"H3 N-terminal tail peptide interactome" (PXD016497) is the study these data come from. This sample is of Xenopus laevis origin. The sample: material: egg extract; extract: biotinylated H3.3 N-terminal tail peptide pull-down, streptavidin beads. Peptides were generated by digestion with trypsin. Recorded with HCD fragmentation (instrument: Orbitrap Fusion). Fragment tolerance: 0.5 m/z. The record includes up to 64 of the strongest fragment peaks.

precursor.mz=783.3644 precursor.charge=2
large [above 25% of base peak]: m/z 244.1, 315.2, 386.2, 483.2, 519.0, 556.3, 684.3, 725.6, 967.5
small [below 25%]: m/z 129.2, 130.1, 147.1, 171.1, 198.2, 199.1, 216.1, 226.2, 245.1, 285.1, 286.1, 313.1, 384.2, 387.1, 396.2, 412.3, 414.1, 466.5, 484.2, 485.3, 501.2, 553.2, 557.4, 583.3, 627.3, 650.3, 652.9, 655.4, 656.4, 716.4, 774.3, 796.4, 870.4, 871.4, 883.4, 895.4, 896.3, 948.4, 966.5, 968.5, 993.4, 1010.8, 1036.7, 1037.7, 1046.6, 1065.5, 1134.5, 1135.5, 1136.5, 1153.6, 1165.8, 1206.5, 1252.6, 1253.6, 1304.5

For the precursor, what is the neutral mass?
Multiplying (m/z − 1.00728) by 2 gives a neutral mass of 1564.714 Da.

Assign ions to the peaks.
147.1: y1 +K, 244.1: y2 +P, 315.2: y3 +A, 386.2: y4 +A, 485.3: y5 +V, 556.3: y6 +A, 655.4: y7 +V, 870.4: y9 +SQ, 967.5: y10 +P, 1134.5: y11 +S[+79.9663], 216.1: b2 +QS, 226.2: y2-H2O, 1036.7: y11-H3PO4, 519.0: y11-H3PO4 2+, 583.3: y12-H3PO4 2+, 1252.6: y13-H3PO4, 198.2: b2-H2O, 199.1: b2-NH3, 285.1: b3-H2O, 286.1: b3-NH3, 414.1: b4-H2O, 501.2: b5-H3PO4, 993.4: b9-NH3, 1153.6: b12-H3PO4, 1304.5: b13-H2O, 774.3: precursor-H2O 2+, 387.1: y4 iso1, 557.4: y6 iso1, 656.4: y7 iso1, 871.4: y9 iso1, 968.5: y10 iso1, 1037.7: y11-H3PO4 iso1, 1135.5: y11 iso1, 1253.6: y13-H3PO4 iso1

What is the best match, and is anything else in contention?
  QSSES[+79.9663]PSQVAVAAPK (prob. 0.98)

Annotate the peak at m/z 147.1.
m/z 147.1 = y1; the last residue (K), charge 1+.

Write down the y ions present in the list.
y1, y2, y3, y4, y5, y6, y7, y9, y10 and y11.